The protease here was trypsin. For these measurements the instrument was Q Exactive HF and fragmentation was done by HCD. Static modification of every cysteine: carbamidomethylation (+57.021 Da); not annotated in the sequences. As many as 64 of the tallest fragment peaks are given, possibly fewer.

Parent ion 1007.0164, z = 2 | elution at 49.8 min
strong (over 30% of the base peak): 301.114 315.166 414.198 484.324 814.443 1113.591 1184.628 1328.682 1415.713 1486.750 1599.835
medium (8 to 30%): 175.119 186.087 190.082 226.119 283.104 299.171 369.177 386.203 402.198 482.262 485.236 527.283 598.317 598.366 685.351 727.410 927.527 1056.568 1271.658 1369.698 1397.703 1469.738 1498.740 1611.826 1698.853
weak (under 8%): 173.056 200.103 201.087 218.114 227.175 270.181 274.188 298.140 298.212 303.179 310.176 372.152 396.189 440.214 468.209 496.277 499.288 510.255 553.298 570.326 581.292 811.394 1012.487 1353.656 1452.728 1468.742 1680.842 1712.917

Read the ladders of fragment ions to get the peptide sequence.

Precursor m/z 1007.0164, charge 2+, neutral mass 2012.018 Da.

Reading the y ions from the C-terminus, with water plus a proton (19.018) as the start:
y1 175.119: +156.101 = R
y2 274.188: +99.069 = V
y4 484.324: +210.136 = a gap (could be L/I + P, in either order)
y5 598.366: +114.042 = N
y6 727.410: +129.044 = E
y7 814.443: +87.033 = S
y8 927.527: +113.084 = L/I
y9 1056.568: +129.041 = E
y10 1113.591: +57.023 = G
y11 1184.628: +71.037 = A
y12 1271.658: +87.030 = S
y13 1328.682: +57.024 = G
y14 1415.713: +87.031 = S
y15 1486.750: +71.037 = A
y16 1599.835: +113.085 = L/I
y17 1712.917: +113.082 = L/I
Delta (MH+ - last y): 300.11 = a gap (could be H + Y, or N + W, in either order)

Stepping through the b ions from the N-terminus, beginning from a proton (1.007):
b2 173.056: +172.049 = a gap (could be D + G, in either order)
b3 301.114: +128.058 = Q
b4 414.198: +113.084 = L/I
b5 527.283: +113.085 = L/I
b6 598.317: +71.034 = A
b7 685.351: +87.034 = S

Sequence with mass gaps: [gap 172.049]QLLASGSAGELSEN[gap 210.136]VR. Read L as L or I.

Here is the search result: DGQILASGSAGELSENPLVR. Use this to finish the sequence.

DG accounts for the 172.049 gap (calc. 172.048).
PL accounts for the 210.136 gap (calc. 210.137).
Total: 2012.017 Da calculated, 2012.018 Da from the precursor.

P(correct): 0.99
Explained peaks:
- b2, 173.06
- y1, 175.12
- internal GQ, 186.09
- internal IL, 227.18
- y2, 274.19
- b3-18, 283.10
- internal ILA, 298.21
- internal GQI, 299.17
- b3, 301.11
- a4, 386.20
- b4-18, 396.19
- b4, 414.20
- y4, 484.32
- a5, 499.29
- b5-17, 510.26
- b5, 527.28
- a6, 570.33
- b6-17, 581.29
- b6, 598.32
- y5, 598.37
- b7, 685.35
- y6, 727.41
- b9-18, 811.39
- y7, 814.44
- y8, 927.53
- y9, 1056.57
- y10, 1113.59
- y11, 1184.63
- y12, 1271.66
- y13, 1328.68
- y14-18, 1397.70
- y14, 1415.71
- y15-18, 1468.74
- y15-18+i, 1469.74
- y15, 1486.75
- y16, 1599.84
- y17, 1712.92